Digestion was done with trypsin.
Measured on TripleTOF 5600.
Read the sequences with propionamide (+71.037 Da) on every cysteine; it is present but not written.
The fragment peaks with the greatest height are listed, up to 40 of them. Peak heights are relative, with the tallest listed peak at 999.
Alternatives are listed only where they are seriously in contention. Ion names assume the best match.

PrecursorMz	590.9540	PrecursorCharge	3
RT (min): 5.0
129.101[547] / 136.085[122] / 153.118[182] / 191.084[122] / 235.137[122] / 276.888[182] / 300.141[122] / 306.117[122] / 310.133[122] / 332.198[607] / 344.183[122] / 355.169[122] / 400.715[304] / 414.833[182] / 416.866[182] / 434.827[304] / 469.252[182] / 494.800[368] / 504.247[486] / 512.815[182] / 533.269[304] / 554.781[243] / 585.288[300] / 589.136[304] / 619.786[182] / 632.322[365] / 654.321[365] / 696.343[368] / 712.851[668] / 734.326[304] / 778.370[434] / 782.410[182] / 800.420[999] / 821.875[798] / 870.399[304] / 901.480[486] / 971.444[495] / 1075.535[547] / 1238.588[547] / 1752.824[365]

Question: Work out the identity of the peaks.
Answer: y1-H2O 129.101, y4 332.198, y9++ 400.715, y6 504.247, b5 533.269, precursor-NH3+++ 585.288, y12++ 619.786, b12-NH3++ 654.321, b6 696.343, y14++ 712.851, y15++ 778.370, y9-H2O 782.410, y9 800.420, y16++ 821.875, b7 870.399, y10 901.480, b8 971.444, y11 1075.535, y12 1238.588

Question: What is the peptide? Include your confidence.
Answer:
#1 KSMSVYCTPAKGDGGAK - secure, 99%

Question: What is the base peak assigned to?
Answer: m/z 800.420: y9, the last 9 residues (PAKGDGGAK), charge 1+.

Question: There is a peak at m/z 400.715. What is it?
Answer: m/z 400.715 is y9++: the last 9 residues (PAKGDGGAK), charge 2+.